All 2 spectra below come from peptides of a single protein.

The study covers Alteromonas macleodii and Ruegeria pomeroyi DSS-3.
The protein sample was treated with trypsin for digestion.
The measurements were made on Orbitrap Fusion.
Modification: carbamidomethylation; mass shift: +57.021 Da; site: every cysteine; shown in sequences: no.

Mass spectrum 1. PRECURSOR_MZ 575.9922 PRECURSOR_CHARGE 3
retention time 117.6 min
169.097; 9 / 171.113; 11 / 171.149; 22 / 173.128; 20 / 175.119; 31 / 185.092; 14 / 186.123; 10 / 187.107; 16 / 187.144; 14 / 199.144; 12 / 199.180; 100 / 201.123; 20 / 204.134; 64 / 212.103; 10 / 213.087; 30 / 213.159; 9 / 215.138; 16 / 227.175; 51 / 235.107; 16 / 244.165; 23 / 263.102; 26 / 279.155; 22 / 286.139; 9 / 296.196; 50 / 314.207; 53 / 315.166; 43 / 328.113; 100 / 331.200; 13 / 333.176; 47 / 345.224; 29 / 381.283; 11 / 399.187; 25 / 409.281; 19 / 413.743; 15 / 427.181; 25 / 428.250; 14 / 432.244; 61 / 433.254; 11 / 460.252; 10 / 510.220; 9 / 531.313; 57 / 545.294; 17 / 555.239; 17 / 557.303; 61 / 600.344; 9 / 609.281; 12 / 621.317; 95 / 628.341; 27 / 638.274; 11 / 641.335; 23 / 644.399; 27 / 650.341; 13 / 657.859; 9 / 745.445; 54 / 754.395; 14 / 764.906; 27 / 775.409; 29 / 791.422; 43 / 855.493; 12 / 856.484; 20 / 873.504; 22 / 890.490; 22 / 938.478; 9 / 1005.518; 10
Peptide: LLSLPDDVQTLVVEGK
Confidence: confident, 99%
Identified fragments:
171.149: int(VV-CO)
173.128: int(LS-CO)
185.092: int(PD-CO)
186.123: y2-H2O
187.107: y2-NH3
187.144: int(TL-CO)
199.144: int(VV)
199.180: a2
201.123: int(LS)
204.134: y2
213.087: int(PD)
213.159: int(LV)
215.138: int(TL)
227.175: b2
286.139: int(VEG)
296.196: b3-H2O
314.207: b3
315.166: y3-H2O
328.113: int(PDD)
333.176: y3
409.281: b4-H2O
427.181: int(PDDV)
428.250: y8-H2O++
432.244: y4
531.313: y5
555.239: int(PDDVQ)
641.335: y12-H2O++
644.399: y6
650.341: y12++
745.445: y7
754.395: b7
855.493: y8-H2O
856.484: y8-NH3
873.504: y8
Probably co-isolated: AGCDGILTYFAPDVAR (3+), giving y1 175.119, y3 345.224, y4 460.252, y5 557.303, y6 628.341, y7 775.409, y8 938.478

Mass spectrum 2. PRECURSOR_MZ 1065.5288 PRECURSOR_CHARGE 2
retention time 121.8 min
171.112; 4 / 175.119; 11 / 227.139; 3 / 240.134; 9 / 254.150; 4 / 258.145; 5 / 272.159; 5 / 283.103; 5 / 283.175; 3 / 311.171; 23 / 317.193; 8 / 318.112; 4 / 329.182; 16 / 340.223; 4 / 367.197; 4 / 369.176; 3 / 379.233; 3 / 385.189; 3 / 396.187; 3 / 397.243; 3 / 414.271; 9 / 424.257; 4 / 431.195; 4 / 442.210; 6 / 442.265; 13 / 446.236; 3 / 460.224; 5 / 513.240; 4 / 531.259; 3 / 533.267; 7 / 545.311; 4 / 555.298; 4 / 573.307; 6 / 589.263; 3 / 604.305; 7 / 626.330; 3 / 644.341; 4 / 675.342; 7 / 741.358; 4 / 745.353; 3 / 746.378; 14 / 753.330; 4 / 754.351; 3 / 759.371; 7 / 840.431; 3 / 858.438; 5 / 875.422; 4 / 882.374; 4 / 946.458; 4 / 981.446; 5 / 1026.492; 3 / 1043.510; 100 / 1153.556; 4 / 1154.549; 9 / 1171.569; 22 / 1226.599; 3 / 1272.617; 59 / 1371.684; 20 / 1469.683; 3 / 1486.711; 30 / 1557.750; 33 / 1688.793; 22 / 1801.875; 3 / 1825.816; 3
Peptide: GLSALMADVTQPAEAAASEAAR
Confidence: confident, 99%
Identified fragments:
171.112: b2
175.119: y1
240.134: b3-H2O
254.150: int(LSA-H2O)
258.145: b3
272.159: int(LSA)
311.171: b4-H2O
317.193: y3
318.112: int(MAD)
329.182: b4
369.176: int(PAEA)
414.271: a5
424.257: b5-H2O
431.195: int(LMAD)
442.265: b5
446.236: y4
533.267: y5
545.311: a6
555.298: b6-H2O
573.307: b6
604.305: y6
626.330: b7-H2O
644.341: b7
675.342: y7
741.358: b8-H2O
746.378: y8
759.371: b8
840.431: b9-H2O
858.438: b9
875.422: y9
946.458: y10
1026.492: y11-NH3
1043.510: y11
1153.556: y12-H2O
1154.549: y12-NH3
1171.569: y12
1272.617: y13
1371.684: y14
1469.683: y15-NH3
1486.711: y15
1557.750: y16
1688.793: y17
1801.875: y18

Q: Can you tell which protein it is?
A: Chromosome partitioning protein parB (parB, Q5LWG0, Ruegeria pomeroyi).

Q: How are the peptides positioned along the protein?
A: GLSALMADVTQPAEAAASEAAR (12-33), LLSLPDDVQTLVVEGK (172-187).

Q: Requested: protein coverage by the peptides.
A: The protein has 296 residues and they cover 38 of them (13%).